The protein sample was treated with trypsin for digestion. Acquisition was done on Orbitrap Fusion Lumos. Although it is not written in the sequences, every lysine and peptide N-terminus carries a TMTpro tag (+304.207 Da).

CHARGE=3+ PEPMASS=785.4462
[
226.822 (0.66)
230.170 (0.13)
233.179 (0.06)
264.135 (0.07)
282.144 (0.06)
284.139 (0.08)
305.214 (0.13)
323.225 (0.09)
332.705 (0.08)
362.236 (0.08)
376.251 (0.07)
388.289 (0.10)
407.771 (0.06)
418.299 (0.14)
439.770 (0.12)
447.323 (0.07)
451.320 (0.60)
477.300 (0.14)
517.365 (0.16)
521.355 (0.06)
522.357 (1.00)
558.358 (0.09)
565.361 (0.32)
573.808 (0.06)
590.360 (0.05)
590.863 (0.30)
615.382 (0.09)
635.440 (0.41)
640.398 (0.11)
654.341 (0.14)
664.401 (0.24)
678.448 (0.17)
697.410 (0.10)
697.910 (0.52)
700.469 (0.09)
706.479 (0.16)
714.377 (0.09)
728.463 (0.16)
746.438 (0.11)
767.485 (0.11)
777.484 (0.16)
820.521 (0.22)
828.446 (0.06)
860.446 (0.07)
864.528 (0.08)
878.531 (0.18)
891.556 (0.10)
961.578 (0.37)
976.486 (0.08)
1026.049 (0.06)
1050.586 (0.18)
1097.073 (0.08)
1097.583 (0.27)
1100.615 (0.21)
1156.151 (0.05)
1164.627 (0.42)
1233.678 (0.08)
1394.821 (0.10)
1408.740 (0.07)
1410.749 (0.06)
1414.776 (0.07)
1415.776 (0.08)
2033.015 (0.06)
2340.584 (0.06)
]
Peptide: LVM[Oxidation]LTGDNPTTANAIAK
Assignment confidence: high, 99%
Close rivals: nothing close
PTMs: oxidation on M3
Formula: C90[13C]14H178N22[15N]4O32S
Share of listed intensity explained: 39%
Backbone bonds with an ion: 13 of 16
Measured neutral mass: 2353.317 Da
Order taken from the database: G6-D7, P9-T11
Annotation:
- 522.357: y2
- 451.320: y1
- 1164.627: b8
- 635.440: y3
- 664.401: b3
- 820.521: y5
- 878.531: b5
- 1050.586: b7
- 706.479: y4
- 777.484: b4
- 517.365: b2
- 418.299: b1
- 305.214: tag ion
- 891.556: y6
Another precursor seems to contribute: KTDLNVDPWINK, charge 3, m/z 785.80; its peaks: y2 565.361, y3 678.448, y4 864.528, y5 961.578, b7 1394.821